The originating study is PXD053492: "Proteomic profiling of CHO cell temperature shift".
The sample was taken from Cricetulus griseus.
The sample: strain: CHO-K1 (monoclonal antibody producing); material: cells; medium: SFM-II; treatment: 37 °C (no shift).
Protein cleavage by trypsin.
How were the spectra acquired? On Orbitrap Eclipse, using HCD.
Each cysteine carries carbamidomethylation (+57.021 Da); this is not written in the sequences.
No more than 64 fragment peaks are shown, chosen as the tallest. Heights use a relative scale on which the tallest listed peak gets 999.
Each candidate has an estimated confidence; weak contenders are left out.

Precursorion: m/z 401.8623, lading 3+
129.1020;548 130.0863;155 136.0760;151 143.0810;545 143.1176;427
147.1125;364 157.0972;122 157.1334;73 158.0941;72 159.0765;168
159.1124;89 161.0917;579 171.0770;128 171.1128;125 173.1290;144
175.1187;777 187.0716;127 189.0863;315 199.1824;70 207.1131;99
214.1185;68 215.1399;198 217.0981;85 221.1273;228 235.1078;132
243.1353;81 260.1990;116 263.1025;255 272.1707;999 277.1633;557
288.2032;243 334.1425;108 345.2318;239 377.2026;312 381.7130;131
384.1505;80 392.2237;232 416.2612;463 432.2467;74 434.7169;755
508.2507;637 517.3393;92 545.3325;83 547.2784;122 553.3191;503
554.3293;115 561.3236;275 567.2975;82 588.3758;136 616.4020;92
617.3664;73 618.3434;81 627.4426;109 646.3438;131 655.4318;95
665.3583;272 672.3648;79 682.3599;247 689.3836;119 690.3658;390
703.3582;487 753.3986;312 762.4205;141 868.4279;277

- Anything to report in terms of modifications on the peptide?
  Nope.

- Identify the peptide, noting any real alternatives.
  STFDAEHAGLR
Confidence: secure, 99%
Next best: none

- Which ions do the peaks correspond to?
  175.1187 is y1; 434.7169 is y8^2; 508.2507 is y9^2; 161.0917 is a2; 277.1633 is y5^2; 553.3191 is y5; 416.2612 is y4; 143.1176 is int GL-28; 189.0863 is b2; 753.3986 is y7; 377.2026 is y7^2; 868.4279 is y8; 263.1025 is int FD; 682.3599 is y6; 288.2032 is y2; 159.0765 is int DA-28; 235.1078 is int FD-28; 171.0770 is b2-18; 187.0716 is int DA; 171.1128 is int GL; 158.0941 is y1-17

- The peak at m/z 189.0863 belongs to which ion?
  It is b2 at m/z 189.0863: the first 2 residues (ST), charge 1+.

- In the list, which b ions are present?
  b2.

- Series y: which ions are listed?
  y1, y2, y4, y5, y6, y7, y8 and y9.